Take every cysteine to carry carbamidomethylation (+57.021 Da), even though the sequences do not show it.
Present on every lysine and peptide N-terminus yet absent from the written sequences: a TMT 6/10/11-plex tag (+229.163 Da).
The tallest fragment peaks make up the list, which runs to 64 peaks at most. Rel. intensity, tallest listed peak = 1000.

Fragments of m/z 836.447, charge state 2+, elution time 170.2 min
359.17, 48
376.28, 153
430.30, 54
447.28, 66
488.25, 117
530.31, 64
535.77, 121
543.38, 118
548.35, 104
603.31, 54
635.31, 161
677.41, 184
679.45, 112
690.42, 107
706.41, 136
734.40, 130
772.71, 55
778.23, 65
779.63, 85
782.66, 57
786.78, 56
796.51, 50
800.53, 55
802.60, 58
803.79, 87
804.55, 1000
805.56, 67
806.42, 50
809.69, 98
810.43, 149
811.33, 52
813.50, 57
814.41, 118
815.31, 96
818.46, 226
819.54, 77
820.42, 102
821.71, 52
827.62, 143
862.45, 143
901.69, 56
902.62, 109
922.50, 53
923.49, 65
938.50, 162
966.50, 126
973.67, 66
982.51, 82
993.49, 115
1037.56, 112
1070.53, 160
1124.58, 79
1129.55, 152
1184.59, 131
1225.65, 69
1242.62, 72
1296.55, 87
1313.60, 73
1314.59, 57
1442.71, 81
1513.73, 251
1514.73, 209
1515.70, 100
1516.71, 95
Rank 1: EEFVQMMTAK (99%)
Formula: C68[13C]8H124N14[15N]2O21S2
Matched intensity: 35%
Observed mass: 1670.879 Da
Stretches of unproven order: none
Ions assigned: 376.28 = y1; 447.28 = y2; 548.35 = y3; 679.45 = y4; 810.43 = y5; 938.50 = y6; 1037.56 = y7; 1184.59 = y8; 1313.60 = y9; 359.17 = b1; 488.25 = b2; 635.31 = b3; 734.40 = b4; 862.45 = b5; 993.49 = b6; 1124.58 = b7; 1225.65 = b8; 1296.55 = b9; 430.30 = y2-NH3; 530.31 = y3-H2O; 706.41 = a4; 827.62 = p-H2O^2+; 811.33 = y5 isotope; 1314.59 = y9 isotope

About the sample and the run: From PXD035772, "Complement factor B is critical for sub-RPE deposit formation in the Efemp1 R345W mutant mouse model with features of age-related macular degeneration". The sample under study is from Mus musculus. Digestion enzyme: trypsin. Recorded with CID fragmentation (instrument: Orbitrap Fusion Lumos). Fragment m/z values are accurate only to about 0.5.